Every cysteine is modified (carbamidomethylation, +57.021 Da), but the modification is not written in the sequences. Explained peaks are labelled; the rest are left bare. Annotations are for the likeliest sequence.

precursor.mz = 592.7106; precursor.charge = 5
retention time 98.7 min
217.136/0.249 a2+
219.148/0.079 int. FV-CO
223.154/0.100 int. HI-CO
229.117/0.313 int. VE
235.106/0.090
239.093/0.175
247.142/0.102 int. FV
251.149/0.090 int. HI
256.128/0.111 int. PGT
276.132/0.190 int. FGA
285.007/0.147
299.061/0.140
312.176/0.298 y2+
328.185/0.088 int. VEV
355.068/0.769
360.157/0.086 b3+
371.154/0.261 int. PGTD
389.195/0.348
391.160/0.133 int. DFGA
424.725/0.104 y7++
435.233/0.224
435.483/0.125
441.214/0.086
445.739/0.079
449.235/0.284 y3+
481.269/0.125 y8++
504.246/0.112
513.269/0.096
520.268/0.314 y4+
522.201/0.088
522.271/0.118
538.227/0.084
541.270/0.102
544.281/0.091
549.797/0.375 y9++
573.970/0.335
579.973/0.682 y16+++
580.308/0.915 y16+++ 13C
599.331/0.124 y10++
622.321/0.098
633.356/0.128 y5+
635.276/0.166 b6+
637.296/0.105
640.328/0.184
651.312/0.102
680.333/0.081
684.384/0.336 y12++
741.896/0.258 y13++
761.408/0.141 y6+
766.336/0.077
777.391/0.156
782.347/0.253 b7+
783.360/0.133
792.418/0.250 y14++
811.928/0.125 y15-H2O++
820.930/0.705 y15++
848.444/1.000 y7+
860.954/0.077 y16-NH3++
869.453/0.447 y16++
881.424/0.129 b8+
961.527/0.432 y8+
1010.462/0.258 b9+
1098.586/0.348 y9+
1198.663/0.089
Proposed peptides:
1. IMDFGAFVEVLPGTDGLVHISQLAHHR	confident, 99%
Explained intensity: 70%
Bonds covered: 19 of 26
Species: Nitrospira moscoviensis
Neutral mass: 2958.517 Da
Stretches of unproven order: I1-D3, F4-A6, V10-L11, G16-L17, H26-R27

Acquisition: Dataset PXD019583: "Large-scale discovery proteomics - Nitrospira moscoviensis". Origin (species): Nitrospira moscoviensis. Recorded for this sample: run type: fraction series; strain: M-1; genome: NZ_CP011801.1; material: cells; medium: NOB mineral salts medium with nitrite; setting: membrane bioreactor, steady state; extract: soluble protein fraction, high pH reversed-phase fractionated; fraction: high pH fraction 8. Digestion enzyme: trypsin. MS used: Q Exactive.